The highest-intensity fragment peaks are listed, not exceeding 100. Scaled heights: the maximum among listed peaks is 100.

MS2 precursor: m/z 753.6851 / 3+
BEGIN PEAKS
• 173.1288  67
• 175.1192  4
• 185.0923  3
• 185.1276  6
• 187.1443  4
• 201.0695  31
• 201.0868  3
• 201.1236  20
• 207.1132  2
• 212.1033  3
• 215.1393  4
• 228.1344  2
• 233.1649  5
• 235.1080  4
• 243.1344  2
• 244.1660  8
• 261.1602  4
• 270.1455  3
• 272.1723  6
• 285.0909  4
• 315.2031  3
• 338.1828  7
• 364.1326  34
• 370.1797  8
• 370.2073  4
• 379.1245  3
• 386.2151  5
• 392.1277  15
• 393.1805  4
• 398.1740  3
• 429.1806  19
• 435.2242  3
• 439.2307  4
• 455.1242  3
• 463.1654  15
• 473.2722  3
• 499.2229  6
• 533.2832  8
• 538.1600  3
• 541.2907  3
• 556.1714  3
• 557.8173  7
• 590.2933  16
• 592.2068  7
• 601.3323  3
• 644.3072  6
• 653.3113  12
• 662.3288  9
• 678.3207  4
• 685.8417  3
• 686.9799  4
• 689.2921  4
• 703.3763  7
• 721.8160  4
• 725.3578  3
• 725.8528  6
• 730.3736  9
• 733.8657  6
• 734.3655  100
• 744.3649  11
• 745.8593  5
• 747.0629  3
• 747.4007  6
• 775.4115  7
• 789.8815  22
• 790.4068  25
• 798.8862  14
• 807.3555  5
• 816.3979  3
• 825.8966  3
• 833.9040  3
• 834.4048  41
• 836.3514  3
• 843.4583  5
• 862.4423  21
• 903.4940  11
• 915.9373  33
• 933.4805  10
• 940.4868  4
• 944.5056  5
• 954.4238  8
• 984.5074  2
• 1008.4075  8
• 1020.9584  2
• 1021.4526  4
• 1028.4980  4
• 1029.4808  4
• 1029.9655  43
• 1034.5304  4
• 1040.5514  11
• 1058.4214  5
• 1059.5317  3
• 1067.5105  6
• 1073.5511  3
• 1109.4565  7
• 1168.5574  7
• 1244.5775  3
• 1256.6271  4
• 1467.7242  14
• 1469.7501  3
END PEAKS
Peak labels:
y1	185.1276
y3	370.2073
y5	590.2933
y6	703.3763
y7	790.4068
y8	903.4940
y9	1040.5514
y11	1256.6271
y12²⁺	685.8417
y13	1467.7242
y13²⁺	734.3655
y14²⁺	798.8862
y15²⁺	834.4048
y16²⁺	915.9373
y17²⁺	1029.9655
y17³⁺	686.9799
b2	201.1236
b3	429.1806
y13-H2O²⁺	725.3578
y13-NH3²⁺	725.8528
y14-H2O²⁺	789.8815
y15-NH3²⁺	825.8966
y17-H2O²⁺	1020.9584
y17-NH3²⁺	1021.4526
a2	173.1288
internal AE	201.0868
internal YA-CO	207.1132
internal PN	212.1033
internal YA	235.1080
internal HLS	338.1828
internal C(nem)Y-CO	364.1326
internal C(nem)Y	392.1277
internal C(nem)YA	463.1654
internal C(nem)YAE	592.2068
internal PNSEHL	678.3207
Call: SIC(nem)YAEPNSEHLSIGYANR(+10)
Estimated confidence: 99%
Next best: none
Formula: C91[13C]6H145N23[15N]4O33S
Bonds covered: 14 of 18
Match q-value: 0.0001
Neutral mass: 2258.033 Da

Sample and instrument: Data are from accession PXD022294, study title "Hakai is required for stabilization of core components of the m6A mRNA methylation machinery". Sample: Drosophila melanogaster. Conditions of this sample: strain: S2R+; material: cells; silac mix: Hakai knockdown (heavy) vs lacZ control knockdown (light), forward. The digesting enzyme was trypsin. Peptides were fragmented with HCD and the spectra were recorded on Q Exactive Plus.